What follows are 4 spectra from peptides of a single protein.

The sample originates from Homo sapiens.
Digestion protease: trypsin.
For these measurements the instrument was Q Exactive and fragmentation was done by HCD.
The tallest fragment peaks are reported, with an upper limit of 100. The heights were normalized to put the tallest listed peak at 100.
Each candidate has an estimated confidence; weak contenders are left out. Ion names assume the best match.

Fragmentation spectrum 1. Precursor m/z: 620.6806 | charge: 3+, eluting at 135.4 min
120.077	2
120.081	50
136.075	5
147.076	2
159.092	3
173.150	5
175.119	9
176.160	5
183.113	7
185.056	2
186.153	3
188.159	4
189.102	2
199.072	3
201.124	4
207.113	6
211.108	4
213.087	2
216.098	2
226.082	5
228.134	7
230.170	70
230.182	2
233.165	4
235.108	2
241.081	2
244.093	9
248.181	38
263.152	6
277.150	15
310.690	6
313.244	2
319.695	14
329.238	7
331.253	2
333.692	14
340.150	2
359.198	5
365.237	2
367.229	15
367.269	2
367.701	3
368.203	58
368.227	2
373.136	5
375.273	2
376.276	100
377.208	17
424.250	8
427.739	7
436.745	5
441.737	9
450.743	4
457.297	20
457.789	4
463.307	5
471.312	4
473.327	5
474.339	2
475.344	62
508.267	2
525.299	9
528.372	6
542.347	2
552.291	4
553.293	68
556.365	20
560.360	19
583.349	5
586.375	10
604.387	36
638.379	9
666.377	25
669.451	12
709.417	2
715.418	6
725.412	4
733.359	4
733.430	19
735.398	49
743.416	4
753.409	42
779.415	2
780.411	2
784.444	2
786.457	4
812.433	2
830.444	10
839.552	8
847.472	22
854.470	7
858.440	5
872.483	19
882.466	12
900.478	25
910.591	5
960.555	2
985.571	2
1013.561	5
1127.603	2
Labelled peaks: 376.28 (y_1), 475.34 (y_2), 604.39 (y_3), 733.43 (y_4), 847.47 (y_5), 960.56 (y_6), 367.23 (b_1), 424.25 (b_2), 553.29 (b_3), 277.15 (b_3(2+)), 666.38 (b_4), 333.69 (b_4(2+)), 753.41 (b_5), 377.21 (b_5(2+)), 900.48 (b_6), 450.74 (b_6(2+)), 1013.56 (b_7), 1127.60 (b_8), 586.38 (y_3-H2O), 715.42 (y_4-H2O), 830.44 (y_5-NH3), 735.40 (b_5-H2O), 368.20 (b_5-H2O(2+)), 882.47 (b_6-H2O), 441.74 (b_6-H2O(2+)), 525.30 (a_3), 638.38 (a_4), 725.41 (a_5), 872.48 (a_6), 985.57 (a_7), 183.11 (internal IS-H2O), 201.12 (internal IS), 207.11 (internal SF-CO), 216.10 (internal NE-CO), 226.08 (internal NE-H2O), 228.13 (internal LN), 235.11 (internal SF), 244.09 (internal NE), 373.14 (internal NEE), 120.08 (imm. F), 230.17 (intact tag)
Peptide: [+229.1629]-HGEISFLNEEVK[+229.1629] 99%

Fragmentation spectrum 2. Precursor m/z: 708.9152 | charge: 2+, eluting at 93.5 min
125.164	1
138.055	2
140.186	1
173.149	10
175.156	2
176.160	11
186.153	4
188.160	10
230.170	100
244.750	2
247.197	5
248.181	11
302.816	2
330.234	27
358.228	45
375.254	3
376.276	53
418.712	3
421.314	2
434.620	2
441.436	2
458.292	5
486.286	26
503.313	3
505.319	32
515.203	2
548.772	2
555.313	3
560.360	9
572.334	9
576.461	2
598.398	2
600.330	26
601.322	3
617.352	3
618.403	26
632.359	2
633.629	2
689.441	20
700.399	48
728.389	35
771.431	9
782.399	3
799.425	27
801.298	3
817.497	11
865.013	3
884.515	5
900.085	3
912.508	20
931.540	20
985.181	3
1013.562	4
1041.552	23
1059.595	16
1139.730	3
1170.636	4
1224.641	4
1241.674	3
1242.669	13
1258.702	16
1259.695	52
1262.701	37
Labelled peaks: 376.28 (y_1), 505.32 (y_2), 618.40 (y_3), 689.44 (y_4), 817.50 (y_5), 931.54 (y_6), 1059.60 (y_7), 358.23 (b_1), 486.29 (b_2), 600.33 (b_3), 728.39 (b_4), 799.43 (b_5), 912.51 (b_6), 1041.55 (b_7), 782.40 (b_5-NH3), 330.23 (a_1), 458.29 (a_2), 572.33 (a_3), 771.43 (a_5), 884.52 (a_6), 1013.56 (a_7), 700.40 (precursor-NH3(2+)), 230.17 (intact tag)
Peptide: [+229.1629]-QQNQALEK[+229.1629] 99%

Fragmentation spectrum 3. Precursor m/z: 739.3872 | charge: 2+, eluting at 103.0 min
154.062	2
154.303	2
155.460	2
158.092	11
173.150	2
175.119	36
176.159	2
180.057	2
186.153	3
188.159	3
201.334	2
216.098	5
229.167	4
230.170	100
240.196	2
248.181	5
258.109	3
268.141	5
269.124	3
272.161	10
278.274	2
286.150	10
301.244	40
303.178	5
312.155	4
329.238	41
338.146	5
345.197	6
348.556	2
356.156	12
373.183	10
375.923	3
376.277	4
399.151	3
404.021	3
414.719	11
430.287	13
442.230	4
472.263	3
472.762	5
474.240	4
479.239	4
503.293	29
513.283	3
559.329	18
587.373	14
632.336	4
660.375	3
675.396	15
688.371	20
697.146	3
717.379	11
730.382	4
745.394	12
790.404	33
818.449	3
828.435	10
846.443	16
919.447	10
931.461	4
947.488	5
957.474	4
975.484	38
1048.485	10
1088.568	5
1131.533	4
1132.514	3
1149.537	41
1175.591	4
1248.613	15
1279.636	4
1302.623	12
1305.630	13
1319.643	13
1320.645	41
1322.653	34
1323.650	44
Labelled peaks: 175.12 (y_1), 303.18 (y_2), 503.29 (y_4), 632.34 (y_5), 790.40 (y_7), 919.45 (y_8), 1048.49 (y_9), 1149.54 (y_10), 329.24 (b_1), 430.29 (b_2), 559.33 (b_3), 688.37 (b_4), 745.39 (b_5), 846.44 (b_6), 975.48 (b_7), 1088.57 (b_8), 1175.59 (b_9), 158.09 (y_1-NH3), 286.15 (y_2-NH3), 373.18 (y_3-NH3), 1131.53 (y_10-H2O), 1132.51 (y_10-NH3), 828.44 (b_6-H2O), 957.47 (b_7-H2O), 301.24 (a_1), 660.38 (a_4), 818.45 (a_6), 947.49 (a_7), 730.38 (precursor-H2O(2+)), 216.10 (internal SQ), 230.17 (intact tag)
Peptide: [+229.1629]-VTEEGTELSQR 99%

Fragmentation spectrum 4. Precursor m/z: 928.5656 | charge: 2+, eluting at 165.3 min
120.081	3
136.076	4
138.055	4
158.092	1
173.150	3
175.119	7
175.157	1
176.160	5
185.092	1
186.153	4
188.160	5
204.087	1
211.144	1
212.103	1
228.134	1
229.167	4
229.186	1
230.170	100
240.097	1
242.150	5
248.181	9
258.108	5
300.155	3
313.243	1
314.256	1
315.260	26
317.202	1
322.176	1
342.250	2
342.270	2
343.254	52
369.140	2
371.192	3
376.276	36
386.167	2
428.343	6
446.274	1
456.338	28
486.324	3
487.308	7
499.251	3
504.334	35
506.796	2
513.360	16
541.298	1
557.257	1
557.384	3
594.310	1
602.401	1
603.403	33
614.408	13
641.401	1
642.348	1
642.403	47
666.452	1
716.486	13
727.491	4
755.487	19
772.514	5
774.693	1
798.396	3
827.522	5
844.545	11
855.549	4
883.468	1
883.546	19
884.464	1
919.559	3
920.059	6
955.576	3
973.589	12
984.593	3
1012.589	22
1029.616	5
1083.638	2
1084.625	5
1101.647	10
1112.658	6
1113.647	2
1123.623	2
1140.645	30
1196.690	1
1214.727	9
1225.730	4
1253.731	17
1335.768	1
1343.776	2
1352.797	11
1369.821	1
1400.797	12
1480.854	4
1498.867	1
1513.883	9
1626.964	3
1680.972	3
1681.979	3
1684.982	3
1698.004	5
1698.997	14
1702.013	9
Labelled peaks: 376.28 (y_1), 504.33 (y_2), 603.40 (y_3), 716.49 (y_4), 844.55 (y_5), 973.59 (y_6), 1101.65 (y_7), 1214.73 (y_8), 1343.78 (y_9), 1400.80 (y_10), 1513.88 (y_11), 343.25 (b_1), 456.34 (b_2), 513.36 (b_3), 642.40 (b_4), 755.49 (b_5), 883.55 (b_6), 1012.59 (b_7), 1140.65 (b_8), 1253.73 (b_9), 1352.80 (b_10), 1480.85 (b_11), 486.32 (y_2-H2O), 487.31 (y_2-NH3), 827.52 (y_5-NH3), 955.58 (y_6-H2O), 1083.64 (y_7-H2O), 1084.63 (y_7-NH3), 1123.62 (b_8-NH3), 1335.77 (b_10-NH3), 315.26 (a_1), 428.34 (a_2), 614.41 (a_4), 727.49 (a_5), 855.55 (a_6), 984.59 (a_7), 1112.66 (a_8), 1225.73 (a_9), 919.56 (precursor-H2O(2+)), 920.06 (precursor-NH3(2+)), 228.13 (internal VQ), 240.10 (internal QE-H2O), 242.15 (internal LQ), 258.11 (internal QE), 300.16 (internal LGE), 371.19 (internal ELQ), 386.17 (internal QEQ), 499.25 (internal LQEQ), 230.17 (intact tag)
Peptide: [+229.1629]-LLGELQEQIVQK[+229.1629] 99%

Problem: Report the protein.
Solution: A-kinase anchor protein 9 (AKAP9, Q99996).